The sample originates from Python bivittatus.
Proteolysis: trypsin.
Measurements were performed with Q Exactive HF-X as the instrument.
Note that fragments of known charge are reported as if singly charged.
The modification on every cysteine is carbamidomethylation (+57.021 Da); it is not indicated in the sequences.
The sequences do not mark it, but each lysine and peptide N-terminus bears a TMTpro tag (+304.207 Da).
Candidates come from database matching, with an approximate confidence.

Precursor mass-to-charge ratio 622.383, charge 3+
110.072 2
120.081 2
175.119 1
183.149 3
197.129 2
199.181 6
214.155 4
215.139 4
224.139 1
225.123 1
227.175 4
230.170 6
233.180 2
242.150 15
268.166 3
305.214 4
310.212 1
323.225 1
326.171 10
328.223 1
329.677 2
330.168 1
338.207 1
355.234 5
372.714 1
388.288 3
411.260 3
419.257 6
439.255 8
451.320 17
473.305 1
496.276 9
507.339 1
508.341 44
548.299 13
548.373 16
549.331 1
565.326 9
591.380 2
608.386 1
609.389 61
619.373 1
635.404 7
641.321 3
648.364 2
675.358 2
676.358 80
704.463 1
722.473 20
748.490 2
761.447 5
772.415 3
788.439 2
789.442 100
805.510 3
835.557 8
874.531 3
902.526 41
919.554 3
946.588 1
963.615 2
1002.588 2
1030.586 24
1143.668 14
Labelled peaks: y1+ +K at 451.320 | y2+ +G at 508.341 | y3+ +T at 609.389 | y4+ +I at 722.473 | y5+ +L at 835.557 | y6+ +Q at 963.615 | b1+ +N at 419.257 | b2+ +E at 548.299 | b3+ +Q at 676.358 | b4+ +L at 789.442 | b5+ +L at 902.526 | b6+ +Q at 1030.586 | b7+ +L at 1143.668 | y3-H2O+ at 591.380 | y4-H2O+ at 704.463 | y6-NH3+ at 946.588 | y6-H2O++ at 473.305 | b4-NH3+ at 772.415 | a3+ at 648.364 | a4+ at 761.447 | a5+ at 874.531 | a6+ at 1002.588 | internal IT-H2O at 197.129 | internal LL-CO at 199.181 | internal QL-CO at 214.155 | internal IT at 215.139 | internal LL at 227.175 | internal QL at 242.150 | internal LIT-H2O at 310.212 | internal LIT at 328.223 | internal QLL at 355.234 | cleaved tag at 305.214
Peptide call: NEQLLQLITGK (confidence 99%)
PTMs: only the fixed ones
Calculated mass: 1864.1279 Da
Intensity explained: 82%
Backbone bonds with an ion: 10 of 10
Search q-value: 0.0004
Taxon: Python bivittatus
Order not shown by the fragments: none